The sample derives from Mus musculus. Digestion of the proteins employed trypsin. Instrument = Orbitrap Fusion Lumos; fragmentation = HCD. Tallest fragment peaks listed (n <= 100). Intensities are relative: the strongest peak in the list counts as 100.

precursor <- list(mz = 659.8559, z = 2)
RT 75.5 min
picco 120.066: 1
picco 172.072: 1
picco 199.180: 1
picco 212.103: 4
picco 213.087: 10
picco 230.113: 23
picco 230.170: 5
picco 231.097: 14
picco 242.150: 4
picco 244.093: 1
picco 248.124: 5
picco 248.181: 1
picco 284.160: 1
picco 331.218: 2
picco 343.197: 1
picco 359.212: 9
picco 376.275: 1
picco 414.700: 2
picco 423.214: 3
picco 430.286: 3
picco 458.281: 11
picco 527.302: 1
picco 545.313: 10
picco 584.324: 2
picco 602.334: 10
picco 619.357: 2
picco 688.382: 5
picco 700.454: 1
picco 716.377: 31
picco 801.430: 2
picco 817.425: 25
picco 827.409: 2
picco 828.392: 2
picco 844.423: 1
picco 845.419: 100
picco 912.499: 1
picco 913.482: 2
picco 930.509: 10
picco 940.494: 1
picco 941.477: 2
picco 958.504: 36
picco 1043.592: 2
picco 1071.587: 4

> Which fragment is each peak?
120.07  y1
248.12  y2
359.21  b1
458.28  b2
545.31  b3
602.33  b4
716.38  b5
845.42  b6
958.50  b7
1071.59  b8
230.11  y2-H2O
231.10  y2-NH3
343.20  y3-H2O
527.30  b3-H2O
584.32  b4-H2O
827.41  b6-H2O
828.39  b6-NH3
940.49  b7-H2O
941.48  b7-NH3
331.22  a1
430.29  a2
688.38  a5
817.43  a6
930.51  a7
1043.59  a8
172.07  internal-GN
242.15  internal-IQ
244.09  internal-NE
230.17  cleaved tag

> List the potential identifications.
(+229.16)-EVSGNELIQT
Match confidence: confident, 99%

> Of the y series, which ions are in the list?
y1 and y2.

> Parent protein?
Fatty acid-binding protein, intestinal (Fabp2, P55050), residues 108 to 117.

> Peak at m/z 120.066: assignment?
Identity of m/z 120.066: y1 - the last residue (T), charge 1+.